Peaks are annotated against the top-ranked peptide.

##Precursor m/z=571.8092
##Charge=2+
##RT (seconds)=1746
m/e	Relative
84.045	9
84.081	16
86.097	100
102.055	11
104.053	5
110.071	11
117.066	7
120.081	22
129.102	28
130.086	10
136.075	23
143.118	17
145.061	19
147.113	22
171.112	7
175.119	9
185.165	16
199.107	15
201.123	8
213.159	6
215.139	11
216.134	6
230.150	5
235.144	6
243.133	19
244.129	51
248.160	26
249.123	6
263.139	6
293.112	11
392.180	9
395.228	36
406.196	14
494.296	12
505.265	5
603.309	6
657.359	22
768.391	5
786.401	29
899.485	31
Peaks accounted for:
147.113  y1
248.160  y2
395.228  y3
494.296  y4
657.359  y5
786.401  y6
899.485  y7
145.061  b2
244.129  b3
129.102  y1-H2O
130.086  y1-NH3
230.150  y2-H2O
768.391  y6-H2O
117.066  a2
216.134  a3
185.165  int. VL-CO
213.159  int. VL
215.139  int. LE-CO
235.144  int. YV-CO
243.133  int. LE
249.123  int. FT
263.139  int. YV
293.112  int. EY
392.180  int. EYV
406.196  int. LEY
505.265  int. VLEY
84.045  imm(E-H2O)
84.081  imm(K-NH3)
86.097  imm(L/I)
102.055  imm(E)
120.081  imm(F)
136.075  imm(Y)
Sequence: SGVLEYVFTK
Certainty: 99%
Error: +1.7 ppm
Intensity explained: 88%
Protein: peptidylprolyl isomerase (Cthe_3165, A3DK81)
Protein positions: 280-289
Observed mass: 1141.604 Da
Stretches of unproven order: S1-G2

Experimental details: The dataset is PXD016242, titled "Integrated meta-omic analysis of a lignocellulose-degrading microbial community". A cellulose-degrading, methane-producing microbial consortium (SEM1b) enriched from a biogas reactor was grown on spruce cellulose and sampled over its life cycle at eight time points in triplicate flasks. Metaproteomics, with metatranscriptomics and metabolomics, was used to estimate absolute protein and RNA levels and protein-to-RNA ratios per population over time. Recorded for this sample: organism: SEM1b microbial consortium (Ruminiclostridium thermocellum, Coprothermobacter proteolyticus, Methanothermobacter thermautotrophicus and others); material: cells from culture; medium: spruce cellulose medium; time: 18 h. Protein cleavage by trypsin. Measured on Q Exactive (HCD).